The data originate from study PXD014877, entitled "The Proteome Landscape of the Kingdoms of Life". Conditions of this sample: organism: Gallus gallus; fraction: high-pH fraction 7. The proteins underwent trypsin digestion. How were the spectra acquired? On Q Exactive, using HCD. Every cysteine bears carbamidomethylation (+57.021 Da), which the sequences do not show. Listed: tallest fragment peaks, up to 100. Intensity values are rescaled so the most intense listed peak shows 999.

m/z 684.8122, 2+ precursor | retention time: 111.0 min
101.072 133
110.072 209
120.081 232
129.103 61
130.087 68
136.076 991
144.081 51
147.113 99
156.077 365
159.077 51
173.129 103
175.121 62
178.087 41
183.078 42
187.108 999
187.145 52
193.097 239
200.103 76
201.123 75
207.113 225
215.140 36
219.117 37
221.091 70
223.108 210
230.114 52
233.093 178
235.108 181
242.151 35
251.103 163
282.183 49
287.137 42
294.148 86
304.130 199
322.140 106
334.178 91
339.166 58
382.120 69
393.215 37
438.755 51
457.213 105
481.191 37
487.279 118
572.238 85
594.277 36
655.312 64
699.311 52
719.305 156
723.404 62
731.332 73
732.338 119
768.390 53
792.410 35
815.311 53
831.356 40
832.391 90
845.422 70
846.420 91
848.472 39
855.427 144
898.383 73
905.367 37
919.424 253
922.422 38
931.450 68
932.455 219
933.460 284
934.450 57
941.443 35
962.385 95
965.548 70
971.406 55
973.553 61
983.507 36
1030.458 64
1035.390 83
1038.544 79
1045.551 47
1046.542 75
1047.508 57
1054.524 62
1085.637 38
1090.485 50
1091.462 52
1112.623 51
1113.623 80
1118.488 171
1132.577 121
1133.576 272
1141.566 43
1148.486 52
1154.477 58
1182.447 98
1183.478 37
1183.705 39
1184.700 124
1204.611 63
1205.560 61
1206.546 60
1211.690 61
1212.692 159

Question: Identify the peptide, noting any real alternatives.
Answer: YSAQSLFDYM(+15.99)K
Confidence in the match: 0.99

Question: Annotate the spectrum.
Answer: 147.113: y1 | 294.148: y2 | 457.213: y3 | 572.238: y4 | 719.305: y5 | 832.391: y6 | 919.424: y7 | 1205.560: y10 | 251.103: b2 | 322.140: b3 | 129.103: y1-H2O | 130.087: y1-NH3 | 393.215: y3-CH4SO | 655.312: y5-CH4SO | 768.390: y6-CH4SO | 855.427: y7-CH4SO | 1030.458: y8-NH3 | 1054.524: y9-CH4SO | 594.277: y10-H2O++ | 233.093: b2-H2O | 304.130: b3-H2O | 223.108: a2 | 287.137: SAQ internal | 101.072: Q immonium | 120.081: F immonium | 136.076: Y immonium

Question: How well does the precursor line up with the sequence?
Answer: Expected m/z 684.8107; deviation +2.3 ppm.

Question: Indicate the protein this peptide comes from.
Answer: Tubulin-specific chaperone D (TBCD, A0A8V1ANP8, Gallus gallus), residues 1035 to 1045.

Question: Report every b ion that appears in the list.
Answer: b2 and b3.